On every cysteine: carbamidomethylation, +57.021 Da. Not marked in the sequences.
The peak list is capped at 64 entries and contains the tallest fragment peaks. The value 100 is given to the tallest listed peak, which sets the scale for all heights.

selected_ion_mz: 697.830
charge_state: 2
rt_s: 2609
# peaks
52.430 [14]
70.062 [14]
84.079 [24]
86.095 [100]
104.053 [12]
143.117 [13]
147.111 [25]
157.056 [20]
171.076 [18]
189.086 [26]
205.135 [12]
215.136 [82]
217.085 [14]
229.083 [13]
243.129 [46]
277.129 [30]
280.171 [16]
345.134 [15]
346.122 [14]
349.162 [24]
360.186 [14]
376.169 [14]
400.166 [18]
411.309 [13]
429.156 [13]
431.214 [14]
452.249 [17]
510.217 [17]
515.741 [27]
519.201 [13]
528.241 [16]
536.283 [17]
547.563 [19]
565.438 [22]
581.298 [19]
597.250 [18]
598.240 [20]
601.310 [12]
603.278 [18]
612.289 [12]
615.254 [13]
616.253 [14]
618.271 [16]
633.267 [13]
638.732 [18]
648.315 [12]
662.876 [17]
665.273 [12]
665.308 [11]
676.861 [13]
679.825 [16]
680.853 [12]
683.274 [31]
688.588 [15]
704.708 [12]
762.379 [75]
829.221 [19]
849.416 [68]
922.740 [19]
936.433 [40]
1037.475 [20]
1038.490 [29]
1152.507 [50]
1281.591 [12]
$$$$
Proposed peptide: IEDTSSPEDVFR
Posterior probability: 99%
Chemical formula: C59H91N15O24; Calculated mass: 1393.6361 Da; Share of listed intensity explained: 41%; Bond coverage: 7 of 11; From protein: Large proline-rich protein BAG6 (L484_011666, W9RF91); Location: 729-740; Precursor neutral mass: 1393.645 Da
What each peak is: imm. P (70.062), imm. L/I (86.095), a2+ (215.136), b2+ (243.129), int EDT (346.122), int SPED (429.156), y4+ (536.283), b6-H2O+ (615.254), b6+ (633.267), y5+ (665.308), y6+ (762.379), y7+ (849.416), y8+ (936.433), y9+ (1037.475), y10+ (1152.507)

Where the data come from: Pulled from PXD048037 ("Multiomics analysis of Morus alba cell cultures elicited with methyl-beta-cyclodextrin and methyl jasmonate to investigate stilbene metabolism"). The origin of the sample is Morus alba. Experimental condition: material: suspension culture cells; extract: total protein, phenol extraction, tryptic digest. The proteins had been digested by trypsin. Note that the data were acquired on 6550 iFunnel Q-TOF LC/MS with CID fragmentation.